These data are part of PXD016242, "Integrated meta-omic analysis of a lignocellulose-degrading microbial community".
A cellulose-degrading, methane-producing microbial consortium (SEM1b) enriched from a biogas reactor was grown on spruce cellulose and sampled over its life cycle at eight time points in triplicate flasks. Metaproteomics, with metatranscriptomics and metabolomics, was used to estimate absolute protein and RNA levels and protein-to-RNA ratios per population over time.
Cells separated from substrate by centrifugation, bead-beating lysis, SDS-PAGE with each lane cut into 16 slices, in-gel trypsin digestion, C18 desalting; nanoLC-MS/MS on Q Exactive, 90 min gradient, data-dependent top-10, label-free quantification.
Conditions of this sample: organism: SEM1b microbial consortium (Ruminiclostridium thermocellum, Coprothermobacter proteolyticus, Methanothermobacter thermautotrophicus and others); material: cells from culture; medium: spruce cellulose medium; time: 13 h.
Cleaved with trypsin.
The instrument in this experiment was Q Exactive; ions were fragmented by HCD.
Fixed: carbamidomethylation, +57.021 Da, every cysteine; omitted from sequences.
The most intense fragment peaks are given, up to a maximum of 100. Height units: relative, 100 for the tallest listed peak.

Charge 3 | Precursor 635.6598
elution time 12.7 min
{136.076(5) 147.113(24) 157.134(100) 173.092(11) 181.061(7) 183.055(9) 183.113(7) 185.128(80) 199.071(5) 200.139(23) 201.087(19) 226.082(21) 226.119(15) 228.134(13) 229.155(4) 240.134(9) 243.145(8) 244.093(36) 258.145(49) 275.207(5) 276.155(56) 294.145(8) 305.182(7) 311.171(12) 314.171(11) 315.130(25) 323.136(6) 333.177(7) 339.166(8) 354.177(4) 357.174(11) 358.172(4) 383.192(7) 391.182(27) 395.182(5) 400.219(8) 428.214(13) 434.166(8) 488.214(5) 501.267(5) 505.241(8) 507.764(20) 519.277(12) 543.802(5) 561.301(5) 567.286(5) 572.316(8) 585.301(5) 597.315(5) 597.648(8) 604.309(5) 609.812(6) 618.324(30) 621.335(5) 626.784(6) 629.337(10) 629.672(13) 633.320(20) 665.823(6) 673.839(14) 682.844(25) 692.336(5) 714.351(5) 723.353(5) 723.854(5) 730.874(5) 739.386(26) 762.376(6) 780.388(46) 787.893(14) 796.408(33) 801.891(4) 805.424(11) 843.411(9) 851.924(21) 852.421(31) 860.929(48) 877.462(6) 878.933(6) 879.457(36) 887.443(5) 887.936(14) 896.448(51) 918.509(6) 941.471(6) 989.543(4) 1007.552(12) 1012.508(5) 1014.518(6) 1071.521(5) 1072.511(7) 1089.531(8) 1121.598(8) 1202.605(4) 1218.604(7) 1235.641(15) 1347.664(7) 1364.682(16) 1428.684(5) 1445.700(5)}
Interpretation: LAENIENNKVFNKDEK (90%)
Mods: none | Elemental formula: C82H133N23O29 | Precursor mass error: -3.3 ppm | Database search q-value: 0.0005 | Protein: Rubrerythrin (Cthe_0860, A3DDR5) | Residues whose order the peaks leave open: none
Fragment assignments:
157.134 a(2)
185.128 b(2)
276.155 y(2)
896.448 y(15)²⁺
258.145 y(2)-H2O
860.929 y(14)²⁺
780.388 y(6)
244.093 int EN
879.457 y(7)
796.408 y(13)²⁺
852.421 y(14)-NH3²⁺
618.324 y(10)²⁺
391.182 y(3)
739.386 y(12)²⁺
682.844 y(11)²⁺
315.130 int AEN
147.113 y(1)
200.139 int NI-CO
851.924 y(14)-H2O²⁺
226.082 int EN-H2O
633.320 y(5)
201.087 int AE
1364.682 y(11)
1235.641 y(10)
887.936 y(15)-NH3²⁺
673.839 y(11)-H2O²⁺
787.893 y(13)-NH3²⁺
428.214 b(4)
228.134 int NI
519.277 y(4)
1007.552 y(8)
173.092 int AE-CO
357.174 int ENI
314.171 b(3)
505.241 int FNKD
339.166 int ENI-H2O
400.219 a(4)
243.145 int NK
1121.598 y(9)
1347.664 y(11)-NH3
1218.604 y(10)-NH3
609.812 y(10)-NH3²⁺
762.376 y(6)-H2O
887.443 y(15)-H2O²⁺
561.301 y(9)²⁺
730.874 y(12)-NH3²⁺
501.267 y(4)-H2O
989.543 y(8)-H2O
358.172 int NKD